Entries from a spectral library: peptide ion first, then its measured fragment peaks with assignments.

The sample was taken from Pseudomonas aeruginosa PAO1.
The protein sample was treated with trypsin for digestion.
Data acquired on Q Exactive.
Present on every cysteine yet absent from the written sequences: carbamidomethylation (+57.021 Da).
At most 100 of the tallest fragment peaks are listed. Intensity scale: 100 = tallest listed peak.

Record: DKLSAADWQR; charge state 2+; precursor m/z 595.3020
84.081	14	imm. K-NH3
85.011	4	?
86.097	15	imm. L/I
91.058	7	?
92.017	8	?
102.055	1	?
108.871	1	?
110.072	8	?
115.022	1	?
120.081	2	?
123.989	1	?
129.102	57	?
129.112	2	imm. R
130.065	1	?
136.076	5	?
143.118	5	?
147.113	5	?
160.043	6	?
166.964	1	?
167.056	2	?
171.112	1	?
172.071	1	?
173.128	1	LS-CO internal
175.119	11	y1
176.020	5	?
178.053	10	?
183.112	2	LS-H2O internal
184.108	2	?
194.030	2	?
197.165	2	?
198.124	4	?
201.124	2	LS internal
209.092	14	?
210.025	17	?
212.021	4	?
212.041	11	?
220.926	1	?
226.097	2	?
226.118	37	b2-H2O
226.154	2	?
227.102	2	b2-NH3
229.092	1	?
233.989	1	?
239.095	5	?
241.091	1	?
242.148	1	?
244.129	32	b2
249.158	2	?
260.196	5	?
265.961	1	?
269.126	1	?
270.182	8	?
285.010	9	?
286.009	4	?
286.149	1	y2-NH3
287.007	6	?
296.924	6	?
299.062	4	?
300.062	2	?
301.060	2	?
303.177	2	y2
313.151	1	?
321.193	2	?
322.176	2	?
329.218	6	a3
339.203	24	b3-H2O
340.186	4	b3-NH3
355.070	18	?
357.068	29	?
357.213	25	b3
375.076	2	?
382.081	9	?
420.993	2	?
426.234	2	b4-H2O
444.242	7	b4
472.230	2	y3-NH3
489.258	19	y3
529.275	2	y9-NH3++
537.786	8	y9++
586.294	13	prec-H2O++
604.284	7	y4
643.353	8	?
675.321	20	y5
701.349	1	b7
746.359	25	y6
777.400	5	?
790.420	2	?
815.372	2	y7-H2O
819.379	1	?
833.390	100	y7
928.460	4	y8-H2O
946.473	64	y8
Certainty: near certain

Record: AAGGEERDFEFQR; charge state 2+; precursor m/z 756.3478
110.071	11	?
120.081	9	imm. F
129.102	10	?
175.118	54	y1
176.020	18	?
178.053	64	?
197.061	8	?
210.025	100	?
265.118	12	?
450.246	15	y3
499.244	12	y7++
527.047	34	?
563.764	13	y8++
584.310	13	?
726.356	32	y5
746.874	11	?
747.831	11	prec-NH3++
748.357	12	?
786.331	31	b8
838.442	12	?
841.378	16	y6
1062.445	13	b10
1063.443	14	b10 13C
Certainty: near certain